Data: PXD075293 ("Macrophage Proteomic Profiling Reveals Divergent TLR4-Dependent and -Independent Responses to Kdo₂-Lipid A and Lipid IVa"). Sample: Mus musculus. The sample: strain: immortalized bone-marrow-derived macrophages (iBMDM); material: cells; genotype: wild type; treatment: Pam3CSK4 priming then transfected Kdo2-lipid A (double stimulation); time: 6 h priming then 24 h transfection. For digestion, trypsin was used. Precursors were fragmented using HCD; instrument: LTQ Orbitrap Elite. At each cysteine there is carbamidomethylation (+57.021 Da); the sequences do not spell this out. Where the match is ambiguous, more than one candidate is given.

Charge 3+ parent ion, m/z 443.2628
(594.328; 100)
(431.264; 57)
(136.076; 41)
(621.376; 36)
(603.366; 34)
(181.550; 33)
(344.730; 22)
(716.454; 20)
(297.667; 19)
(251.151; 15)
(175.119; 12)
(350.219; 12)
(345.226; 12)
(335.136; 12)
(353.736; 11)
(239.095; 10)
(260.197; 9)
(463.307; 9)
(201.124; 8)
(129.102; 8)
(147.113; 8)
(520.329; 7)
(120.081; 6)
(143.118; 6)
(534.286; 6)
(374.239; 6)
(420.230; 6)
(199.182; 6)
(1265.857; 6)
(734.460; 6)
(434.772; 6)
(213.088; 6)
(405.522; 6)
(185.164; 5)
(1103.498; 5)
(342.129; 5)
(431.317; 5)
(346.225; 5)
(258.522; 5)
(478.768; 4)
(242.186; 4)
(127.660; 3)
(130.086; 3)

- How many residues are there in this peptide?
  Length: 12 residues.

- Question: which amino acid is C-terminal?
  Lysine, K.

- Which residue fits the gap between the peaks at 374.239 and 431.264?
  Spacing 57.025 -> glycine (G), residue mass 57.021.

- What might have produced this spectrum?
  1. VLHIGTIYGNLK (confident)

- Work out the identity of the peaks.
  147.113 [y1], 260.197 [y2], 374.239 [y3], 431.264 [y4], 594.328 [y5], 297.667 [y5^2], 350.219 [b3], 463.307 [b4], 520.329 [b5], 621.376 [b6], 734.460 [b7], 129.102 [y1-H2O], 130.086 [y1-NH3], 242.186 [y2-H2O], 603.366 [b6-H2O], 716.454 [b7-H2O], 185.164 [a2], 251.151 [LH internal], 335.136 [YGN internal], 136.076 [imm(Y)]

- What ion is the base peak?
  mz=594.328; ion=y5; description=the last 5 residues (YGNLK), charge 1+

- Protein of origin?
  Alanine--tRNA ligase, cytoplasmic (Aars1, Q8BGQ7), residues 573 to 584.

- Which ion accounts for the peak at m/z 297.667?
  The ion observed at m/z 297.667 is y5^2. It represents the last 5 residues (YGNLK), charge 2+.

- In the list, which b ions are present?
  b3, b4, b5, b6 and b7.